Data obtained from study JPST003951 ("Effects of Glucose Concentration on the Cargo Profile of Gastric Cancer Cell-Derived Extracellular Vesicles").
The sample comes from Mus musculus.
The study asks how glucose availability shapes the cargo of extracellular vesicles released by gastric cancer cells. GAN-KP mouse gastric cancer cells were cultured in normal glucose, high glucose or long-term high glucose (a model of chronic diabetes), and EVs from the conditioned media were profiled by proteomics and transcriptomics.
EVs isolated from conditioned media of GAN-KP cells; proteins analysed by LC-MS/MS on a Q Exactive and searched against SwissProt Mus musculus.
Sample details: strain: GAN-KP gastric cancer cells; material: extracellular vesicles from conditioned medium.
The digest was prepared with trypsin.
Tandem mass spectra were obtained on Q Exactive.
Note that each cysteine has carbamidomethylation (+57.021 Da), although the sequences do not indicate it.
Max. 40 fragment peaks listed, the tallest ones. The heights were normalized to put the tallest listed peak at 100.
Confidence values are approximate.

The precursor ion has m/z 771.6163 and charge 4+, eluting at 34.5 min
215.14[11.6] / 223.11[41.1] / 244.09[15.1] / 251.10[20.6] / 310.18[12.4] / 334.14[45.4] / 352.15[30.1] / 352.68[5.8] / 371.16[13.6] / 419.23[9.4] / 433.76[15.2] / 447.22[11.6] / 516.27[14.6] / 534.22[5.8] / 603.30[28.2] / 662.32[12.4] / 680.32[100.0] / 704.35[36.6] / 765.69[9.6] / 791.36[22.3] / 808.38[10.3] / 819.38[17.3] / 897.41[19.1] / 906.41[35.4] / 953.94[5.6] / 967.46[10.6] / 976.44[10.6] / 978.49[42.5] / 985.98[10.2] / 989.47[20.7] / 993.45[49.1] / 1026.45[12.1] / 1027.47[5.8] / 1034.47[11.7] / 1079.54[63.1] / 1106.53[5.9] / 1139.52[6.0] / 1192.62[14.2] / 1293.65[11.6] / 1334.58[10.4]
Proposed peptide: AINEAYKEDYHKSLEDALSSDTSGHFR
Confidence in the match: 90%
Calculated monoisotopic mass: 3082.4268 Da
Error: +3.0 ppm
Cleavages seen: 11 of 26
Precursor neutral mass: 3082.436 Da
Explained peaks:
215.14[11.6] "n/a" / 223.11[41.1] "n/a" / 244.09[15.1] "n/a" / 251.10[20.6] "n/a" / 310.18[12.4] "n/a" / 334.14[45.4] "n/a" / 352.15[30.1] "n/a" / 352.68[5.8] "y6^2" / 371.16[13.6] "n/a" / 419.23[9.4] "n/a" / 433.76[15.2] "n/a" / 447.22[11.6] "n/a" / 516.27[14.6] "y4" / 534.22[5.8] "n/a" / 603.30[28.2] "y5" / 662.32[12.4] "b6" / 680.32[100.0] "n/a" / 704.35[36.6] "y6" / 765.69[9.6] "n/a" / 791.36[22.3] "n/a" / 808.38[10.3] "n/a" / 819.38[17.3] "y7" / 897.41[19.1] "n/a" / 906.41[35.4] "y8" / 953.94[5.6] "b16^2" / 967.46[10.6] "n/a" / 976.44[10.6] "n/a" / 978.49[42.5] "n/a" / 985.98[10.2] "n/a" / 989.47[20.7] "b17^2" / 993.45[49.1] "y9" / 1026.45[12.1] "n/a" / 1027.47[5.8] "n/a" / 1034.47[11.7] "b9" / 1079.54[63.1] "n/a" / 1106.53[5.9] "y10" / 1139.52[6.0] "n/a" / 1192.62[14.2] "n/a" / 1293.65[11.6] "n/a" / 1334.58[10.4] "b11"